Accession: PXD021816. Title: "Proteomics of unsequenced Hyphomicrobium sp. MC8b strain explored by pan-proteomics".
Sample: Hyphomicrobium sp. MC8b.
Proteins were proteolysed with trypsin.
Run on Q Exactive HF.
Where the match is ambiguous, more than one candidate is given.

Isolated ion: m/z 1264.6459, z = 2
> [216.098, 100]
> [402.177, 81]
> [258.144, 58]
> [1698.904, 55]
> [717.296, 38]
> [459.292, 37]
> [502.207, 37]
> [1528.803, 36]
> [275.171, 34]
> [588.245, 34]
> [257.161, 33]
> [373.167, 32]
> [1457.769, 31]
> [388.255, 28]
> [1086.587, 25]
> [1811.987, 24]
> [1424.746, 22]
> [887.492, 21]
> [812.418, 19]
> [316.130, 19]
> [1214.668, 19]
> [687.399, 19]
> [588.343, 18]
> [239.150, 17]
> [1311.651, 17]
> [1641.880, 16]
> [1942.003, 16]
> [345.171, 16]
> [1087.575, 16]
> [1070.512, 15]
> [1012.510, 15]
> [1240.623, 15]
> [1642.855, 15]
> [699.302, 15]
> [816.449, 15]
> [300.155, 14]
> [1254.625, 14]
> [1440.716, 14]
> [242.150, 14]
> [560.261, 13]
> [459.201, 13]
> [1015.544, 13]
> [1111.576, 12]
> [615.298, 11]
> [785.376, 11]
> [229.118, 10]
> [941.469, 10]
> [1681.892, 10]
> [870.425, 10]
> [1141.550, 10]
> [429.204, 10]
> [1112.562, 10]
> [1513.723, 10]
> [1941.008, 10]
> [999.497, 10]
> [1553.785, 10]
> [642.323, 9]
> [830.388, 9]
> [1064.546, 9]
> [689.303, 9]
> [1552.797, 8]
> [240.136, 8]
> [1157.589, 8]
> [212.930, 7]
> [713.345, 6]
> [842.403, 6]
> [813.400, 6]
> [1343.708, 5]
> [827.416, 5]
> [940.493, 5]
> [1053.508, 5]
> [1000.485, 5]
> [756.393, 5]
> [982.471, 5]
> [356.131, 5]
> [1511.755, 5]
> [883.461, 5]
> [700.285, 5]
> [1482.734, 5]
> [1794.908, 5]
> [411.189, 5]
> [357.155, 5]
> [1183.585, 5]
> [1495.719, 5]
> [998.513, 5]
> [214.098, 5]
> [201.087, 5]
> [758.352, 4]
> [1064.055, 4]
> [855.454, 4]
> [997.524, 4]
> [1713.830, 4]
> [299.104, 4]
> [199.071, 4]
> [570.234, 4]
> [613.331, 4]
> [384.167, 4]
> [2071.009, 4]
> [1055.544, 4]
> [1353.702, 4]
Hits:
1) SQWWEIGLANEKAQAEVEAIQK: 0.99
Elemental formula: C113H174N30O36
Error: +2.6 ppm
Intensity explained: 71%
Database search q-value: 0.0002
Order not shown by the fragments: S1-Q2, Q21-K22
Marked peaks: 216.098 (b2) | 402.177 (b3) | 258.144 (y2-NH3) | 1698.904 (y16) | 717.296 (b5) | 459.292 (y4) | 502.207 (internal WWE) | 1528.803 (y14) | 275.171 (y2) | 588.245 (b4) | 257.161 (y2-H2O) | 373.167 (internal WW) | 1457.769 (y13) | 388.255 (y3) | 1086.587 (y10) | 1811.987 (y17) | 887.492 (y8) | 316.130 (internal WE) | 1214.668 (y11) | 687.399 (y6) | 588.343 (y5) | 1641.880 (y15) | 1942.003 (y18 isotope) | 345.171 (internal WW-CO) | 699.302 (b5-H2O) | 816.449 (y7) | 300.155 (internal EIG) | 1440.716 (y13-NH3) | 242.150 (internal IQ) | 560.261 (a4) | 1015.544 (y9) | 229.118 (internal EV) | 1681.892 (y16-NH3) | 1513.723 (b13) | 1941.008 (y18) | 830.388 (b6) | 689.303 (a5) | 713.345 (b12-NH3++) | 1343.708 (y12) | 1053.508 (b9-H2O) | 1000.485 (b8) | 756.393 (y14-NH3++) | 982.471 (b8-H2O) | 1511.755 (y14-NH3) | 700.285 (b5-NH3) | 1495.719 (b13-H2O) | 998.513 (y9-NH3) | 201.087 (internal AE) | 1064.055 (y19++) | 997.524 (y9-H2O) | 199.071 (b2-NH3) | 384.167 (b3-H2O) | 1055.544 (y19-NH3++)